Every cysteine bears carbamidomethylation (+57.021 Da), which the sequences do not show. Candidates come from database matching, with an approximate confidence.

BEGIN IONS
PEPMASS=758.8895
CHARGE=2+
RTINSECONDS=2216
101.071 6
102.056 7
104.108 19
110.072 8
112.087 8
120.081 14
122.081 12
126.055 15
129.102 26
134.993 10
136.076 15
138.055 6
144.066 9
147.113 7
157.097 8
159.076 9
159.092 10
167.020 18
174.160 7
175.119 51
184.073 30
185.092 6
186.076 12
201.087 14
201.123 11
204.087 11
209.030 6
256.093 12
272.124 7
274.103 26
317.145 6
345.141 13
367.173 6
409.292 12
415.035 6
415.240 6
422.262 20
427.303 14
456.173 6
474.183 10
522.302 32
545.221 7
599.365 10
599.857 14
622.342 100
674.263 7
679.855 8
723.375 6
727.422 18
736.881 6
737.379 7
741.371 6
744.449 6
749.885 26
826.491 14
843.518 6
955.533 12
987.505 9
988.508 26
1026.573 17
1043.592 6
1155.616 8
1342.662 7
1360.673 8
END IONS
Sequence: ASDAEAEVQALTRR - confident, 99%
Error: +0.2 ppm; Share of listed intensity explained: 57%; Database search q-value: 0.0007; Neutral mass: 1515.764 Da
Annotation:
101.071	immonium Q
102.056	immonium E
112.087	immonium R-NH3
159.076	b2
175.119	y1
201.087	int(AE)
256.093	b3-H2O
272.124	int(AEA)
274.103	b3
317.145	a4
345.141	b4
415.240	y3-NH3
422.262	y7 2+
456.173	b5-H2O
474.183	b5
522.302	y9 2+
545.221	b6
599.365	y5-NH3
622.342	y11 2+
674.263	b7
679.855	y12 2+
723.375	y13 2+
727.422	y6-NH3
744.449	y6
749.885	precursor-H2O 2+
826.491	y7-NH3
843.518	y7
955.533	y8-NH3
1026.573	y9-NH3
1043.592	y9
1155.616	y10-NH3
1342.662	b13

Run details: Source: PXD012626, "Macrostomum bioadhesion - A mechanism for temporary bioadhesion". The biological source of the sample is Macrostomum lignano. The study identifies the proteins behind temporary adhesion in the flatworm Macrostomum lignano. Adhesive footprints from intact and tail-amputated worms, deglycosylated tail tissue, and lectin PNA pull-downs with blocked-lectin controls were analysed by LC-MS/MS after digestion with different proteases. Experimental condition: strain: DV1. Digestion was done with trypsin. Instrument: Q Exactive, HCD.